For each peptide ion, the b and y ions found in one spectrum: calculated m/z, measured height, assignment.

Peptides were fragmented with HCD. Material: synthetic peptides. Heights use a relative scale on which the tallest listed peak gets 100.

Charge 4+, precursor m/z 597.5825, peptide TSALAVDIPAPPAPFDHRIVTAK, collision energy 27
147.113 4 y(1)
189.087 6 b(2)
260.124 8 b(3)
319.198 2 y(3)
373.208 10 b(4)
412.759 49 y(7)^2
444.245 18 b(5)
451.254 4 y(12)^3
507.284 4 y(14)^3
539.635 35 y(15)^3
543.314 14 b(6)
577.330 4 y(16)^3
592.333 14 y(10)^2
627.851 6 y(11)^2
658.341 57 b(7)
676.378 57 y(12)^2
760.423 24 y(14)^2
771.425 31 b(8)
808.949 100 y(15)^2
824.510 12 y(7)
865.491 2 y(16)^2
923.005 4 y(17)^2
939.515 6 b(10)
1183.658 4 y(10)

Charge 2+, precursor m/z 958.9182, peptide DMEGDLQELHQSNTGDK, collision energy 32
147.113 22 y(1)
247.075 48 b(2)
262.140 14 y(2)
319.161 31 y(3)
376.117 27 b(3)
420.209 30 y(4)
433.139 15 b(4)
534.252 18 y(5)
548.166 40 b(5)
564.768 3 y(10)^2
621.284 65 y(6)
628.797 6 y(11)^2
661.250 25 b(6)
685.339 40 y(12)^2
742.852 13 y(13)^2
749.342 54 y(7)
771.363 40 y(14)^2
789.308 10 b(7)
835.884 35 y(15)^2
886.401 100 y(8)
901.405 24 y(16)^2
918.351 21 b(8)
999.485 50 y(9)
1031.435 9 b(9)
1128.528 54 y(10)
1168.494 19 b(10)
1256.587 34 y(11)
1296.552 14 b(11)
1369.671 16 y(12)
1383.584 4 b(12)
1484.698 6 y(13)
1497.627 5 b(13)
1541.719 17 y(14)
1598.675 2 b(14)
1655.697 2 b(15)
1670.762 6 y(15)
1770.724 6 b(16)

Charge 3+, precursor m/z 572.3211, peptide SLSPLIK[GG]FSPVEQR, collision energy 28
175.119 4 y(1)
201.123 53 b(2)
288.155 24 b(3)
303.178 12 y(2)
314.674 43 y(5)^2
358.190 8 y(6)^2
432.220 15 y(3)
498.292 6 b(5)
531.289 11 y(4)
544.311 2 b(9)^2
552.793 18 y(8)^2
609.336 20 y(9)^2
611.376 3 b(6)
628.341 94 y(5)
665.878 6 y(10)^2
714.404 100 y(11)^2
715.373 45 y(6)
757.920 77 y(12)^2
853.514 2 b(7)
862.442 42 y(7)
1104.580 22 y(8)
1217.664 6 y(9)

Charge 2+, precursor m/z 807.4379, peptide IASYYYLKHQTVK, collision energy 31
147.113 31 y(1)
185.128 66 b(2)
246.181 19 y(2)
272.160 54 b(3)
347.229 26 y(3)
435.224 10 b(4)
475.287 27 y(4)
508.798 10 y(8)^2
570.298 11 b(9)^2
590.330 36 y(9)^2
612.346 89 y(5)
634.327 8 b(10)^2
671.861 31 y(10)^2
684.851 7 b(11)^2
715.377 100 y(11)^2
734.385 12 b(12)^2
740.441 64 y(6)
750.896 61 y(12)^2
761.350 8 b(6)
853.525 67 y(7)
1016.589 100 y(8)
1179.652 84 y(9)
1342.715 21 y(10)
1429.747 27 y(11)